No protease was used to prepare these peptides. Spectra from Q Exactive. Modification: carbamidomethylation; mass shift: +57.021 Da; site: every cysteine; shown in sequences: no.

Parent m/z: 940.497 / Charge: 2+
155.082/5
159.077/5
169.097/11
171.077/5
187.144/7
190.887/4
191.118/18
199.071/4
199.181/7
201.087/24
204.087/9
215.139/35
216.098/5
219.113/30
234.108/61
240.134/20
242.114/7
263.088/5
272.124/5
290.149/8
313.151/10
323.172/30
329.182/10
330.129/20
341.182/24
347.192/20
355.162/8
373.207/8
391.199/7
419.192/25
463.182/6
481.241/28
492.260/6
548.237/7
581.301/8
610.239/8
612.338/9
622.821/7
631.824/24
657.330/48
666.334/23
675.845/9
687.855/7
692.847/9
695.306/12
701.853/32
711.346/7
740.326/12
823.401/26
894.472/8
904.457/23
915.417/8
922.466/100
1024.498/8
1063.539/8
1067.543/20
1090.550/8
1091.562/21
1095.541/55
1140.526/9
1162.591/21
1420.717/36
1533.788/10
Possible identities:
1. FAAEEFKVPAATSAIITN: 0.99
Calculated mass: 1878.9727 Da
Bond coverage: 13 of 17
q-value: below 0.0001
Protein match: Ubiquitin-fold modifier 1 (Ufm1, P61961)
Protein positions: 35-52
Species: Mus musculus
Order not shown by the fragments: F1-A2, P9-A10, S13-A14, T17-N18
Ion assignments: {"b8": 922.466, "y2": 234.108, "b14": 1420.717, "int. IT": 215.139, "b14-H2O++": 701.853, "b2": 219.113, "b7": 823.401, "b4": 419.192, "int. PAAT": 341.182, "int. AE": 201.087, "b12++": 631.824, "b13-H2O++": 666.334, "b8-H2O": 904.457, "int. PAA": 240.134, "y3": 347.192, "int. AEE": 330.129, "a2": 191.118, "b6": 695.306, "int. PA": 169.097, "y3-H2O": 329.182, "b15": 1533.788, "int. TSAI": 373.207, "b11++": 581.301, "b10": 1090.550, "a8": 894.472, "b3": 290.149, "int. IT-CO": 187.144, "b5": 548.237, "b12-H2O++": 622.821, "a4": 391.199, "y2-H2O": 216.098, "int. AAE": 272.124, "int. SA": 159.077}